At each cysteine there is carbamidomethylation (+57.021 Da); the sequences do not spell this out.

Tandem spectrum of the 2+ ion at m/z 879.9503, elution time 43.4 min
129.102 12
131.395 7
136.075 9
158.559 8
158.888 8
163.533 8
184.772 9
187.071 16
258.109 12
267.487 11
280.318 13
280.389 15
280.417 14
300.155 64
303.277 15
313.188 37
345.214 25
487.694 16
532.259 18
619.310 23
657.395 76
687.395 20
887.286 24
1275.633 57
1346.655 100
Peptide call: DALLAAEEASMPSKPTK 90%
PTMs: none
Formula: C75H127N19O27S
Mass error: -0.5 ppm
Share of listed intensity explained: 63%
Bonds covered: 6 of 16
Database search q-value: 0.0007
Organism: Candida albicans
Observed mass: 1757.886 Da
Order not shown by the fragments: D1-A2, A6-M11, P12-K14, P15-K17
Matched peaks:
m/z 345.214: y3 +PTK
m/z 657.395: y6 +PSK
m/z 1275.633: y12
m/z 1346.655: y13 +A
m/z 187.071: b2 +DA
m/z 300.155: b3 +L
m/z 129.102: y1-H2O
m/z 313.188: internal-PSK

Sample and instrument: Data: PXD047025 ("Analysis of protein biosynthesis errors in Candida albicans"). This sample is of Candida albicans origin. The sample was digested using trypsin. Note that the instrument was Q Exactive.